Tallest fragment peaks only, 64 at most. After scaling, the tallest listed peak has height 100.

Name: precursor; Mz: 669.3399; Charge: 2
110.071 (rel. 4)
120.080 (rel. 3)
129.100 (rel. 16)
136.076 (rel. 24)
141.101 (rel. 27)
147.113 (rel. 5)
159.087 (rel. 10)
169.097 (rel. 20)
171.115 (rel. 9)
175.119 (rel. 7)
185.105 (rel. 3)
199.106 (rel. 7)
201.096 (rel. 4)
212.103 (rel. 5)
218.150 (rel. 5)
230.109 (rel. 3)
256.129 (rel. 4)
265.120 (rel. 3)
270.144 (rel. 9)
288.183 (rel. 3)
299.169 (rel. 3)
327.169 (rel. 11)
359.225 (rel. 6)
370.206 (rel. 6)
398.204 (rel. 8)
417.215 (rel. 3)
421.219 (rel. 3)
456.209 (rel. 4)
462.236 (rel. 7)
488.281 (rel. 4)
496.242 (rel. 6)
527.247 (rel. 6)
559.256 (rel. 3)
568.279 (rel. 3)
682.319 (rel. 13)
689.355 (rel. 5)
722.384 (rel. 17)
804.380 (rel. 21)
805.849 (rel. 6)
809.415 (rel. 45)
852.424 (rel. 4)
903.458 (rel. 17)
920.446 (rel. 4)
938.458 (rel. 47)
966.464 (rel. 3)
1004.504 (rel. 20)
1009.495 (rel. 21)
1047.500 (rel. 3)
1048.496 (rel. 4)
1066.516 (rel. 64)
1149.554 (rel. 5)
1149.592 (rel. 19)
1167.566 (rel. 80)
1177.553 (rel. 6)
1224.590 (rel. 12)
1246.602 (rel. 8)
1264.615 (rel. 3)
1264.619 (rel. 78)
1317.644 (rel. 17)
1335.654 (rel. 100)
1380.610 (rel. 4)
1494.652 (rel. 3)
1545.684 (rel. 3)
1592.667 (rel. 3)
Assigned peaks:
ion	m/z
y1	147.113
y3	462.236
y5	689.355
y6	804.380
y7	903.458
y8	1004.504
y9	1167.566
y10	1224.590
b2	171.115
y9-H2O	1149.554
b4-H2O	417.215
imm(Y)	136.076
Matches:
  LGYTVDQVWEK, 0.99
PTMs: none | Theoretical neutral mass: 1336.6663 Da | Precursor error: -0.8 ppm | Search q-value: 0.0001 | Residues the ladder does not order: Q7-V8, W9-E10

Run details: Enzyme used for proteolysis: trypsin.